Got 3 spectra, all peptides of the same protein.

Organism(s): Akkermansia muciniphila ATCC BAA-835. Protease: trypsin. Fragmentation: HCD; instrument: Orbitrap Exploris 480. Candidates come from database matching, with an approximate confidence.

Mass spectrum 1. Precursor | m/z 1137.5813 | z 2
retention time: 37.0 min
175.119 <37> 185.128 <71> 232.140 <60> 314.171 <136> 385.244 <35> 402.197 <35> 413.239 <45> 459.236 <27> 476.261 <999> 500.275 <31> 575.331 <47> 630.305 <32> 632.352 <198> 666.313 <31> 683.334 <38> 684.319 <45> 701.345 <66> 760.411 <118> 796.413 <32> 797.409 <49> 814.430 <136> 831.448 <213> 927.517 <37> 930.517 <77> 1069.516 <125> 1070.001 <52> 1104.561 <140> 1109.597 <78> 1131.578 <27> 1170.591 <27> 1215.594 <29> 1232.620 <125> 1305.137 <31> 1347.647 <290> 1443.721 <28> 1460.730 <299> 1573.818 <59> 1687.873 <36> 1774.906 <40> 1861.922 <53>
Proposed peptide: LAEVSSNIIDQC(pam)VAQGVPFGR, 90%
Labelled peaks:
175.12 → y1
185.13 → b2
232.14 → y2
314.17 → b3
385.24 → a4
402.20 → int(SSNI)
413.24 → b4
459.24 → y4-17
476.26 → y4
500.28 → b5
575.33 → y5
632.35 → y6
683.33 → b7-18
684.32 → b7-17
701.35 → b7
760.41 → y7
796.41 → b8-18
797.41 → b8-17
814.43 → b8
831.45 → y8
927.52 → b9
930.52 → y9
1104.56 → y10
1170.59 → b11
1215.59 → y11-17
1232.62 → y11
1347.65 → y12
1443.72 → b13
1460.73 → y13
1573.82 → y14
1687.87 → y15
1774.91 → y16
1861.92 → y17

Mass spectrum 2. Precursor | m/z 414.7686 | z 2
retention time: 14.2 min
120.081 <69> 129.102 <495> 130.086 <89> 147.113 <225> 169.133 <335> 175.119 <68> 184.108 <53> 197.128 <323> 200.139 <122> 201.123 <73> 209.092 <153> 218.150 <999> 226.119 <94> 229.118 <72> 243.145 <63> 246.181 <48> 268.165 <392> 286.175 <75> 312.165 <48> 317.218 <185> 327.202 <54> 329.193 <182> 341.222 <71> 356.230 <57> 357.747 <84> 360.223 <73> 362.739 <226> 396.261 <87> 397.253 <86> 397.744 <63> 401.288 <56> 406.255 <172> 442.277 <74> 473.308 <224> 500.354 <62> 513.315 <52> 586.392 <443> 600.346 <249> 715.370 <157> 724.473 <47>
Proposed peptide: NKLLNVK, 99%
Labelled peaks:
129.10 → y1-18
130.09 → y1-17
147.11 → y1
226.12 → b2-17
243.15 → b2
246.18 → y2
327.20 → int(LNV)
356.23 → b3
357.75 → y6(2+)
360.22 → y3
406.26 → precursor-17(2+)
473.31 → y4
586.39 → y5

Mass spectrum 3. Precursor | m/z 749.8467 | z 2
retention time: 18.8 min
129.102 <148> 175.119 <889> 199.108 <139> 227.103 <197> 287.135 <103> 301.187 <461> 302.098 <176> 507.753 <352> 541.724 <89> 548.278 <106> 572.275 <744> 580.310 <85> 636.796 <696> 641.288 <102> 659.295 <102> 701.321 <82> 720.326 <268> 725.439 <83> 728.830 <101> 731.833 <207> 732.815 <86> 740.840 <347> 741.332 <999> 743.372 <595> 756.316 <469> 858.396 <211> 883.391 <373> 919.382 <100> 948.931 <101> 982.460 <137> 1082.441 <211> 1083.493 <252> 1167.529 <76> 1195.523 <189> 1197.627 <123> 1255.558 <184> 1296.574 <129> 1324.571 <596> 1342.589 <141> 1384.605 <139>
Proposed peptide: PEEERDYYLER, 99%
Labelled peaks:
175.12 → y1
199.11 → a2
227.10 → b2
287.14 → y2-17
507.75 → y7(2+)
541.72 → b8(2+)
572.28 → y8(2+)
580.31 → y4
636.80 → y9(2+)
641.29 → b5
701.32 → y10(2+)
740.84 → precursor-18(2+)
741.33 → precursor-17(2+)
743.37 → y5
756.32 → b6
858.40 → y6
919.38 → b7
1082.44 → b8
1167.53 → a9
1195.52 → b9
1255.56 → y9-17
1296.57 → a10
1324.57 → b10
1384.61 → y10-17

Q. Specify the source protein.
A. succinate dehydrogenase (Amuc_0985, B2UQS9).

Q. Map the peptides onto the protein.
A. LAEVSSNIIDQCVAQGVPFGR (124-144), PEEERDYYLER (324-334), NKLLNVK (502-508).

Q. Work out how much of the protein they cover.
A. Covered: 39 of 652 residues = 6%.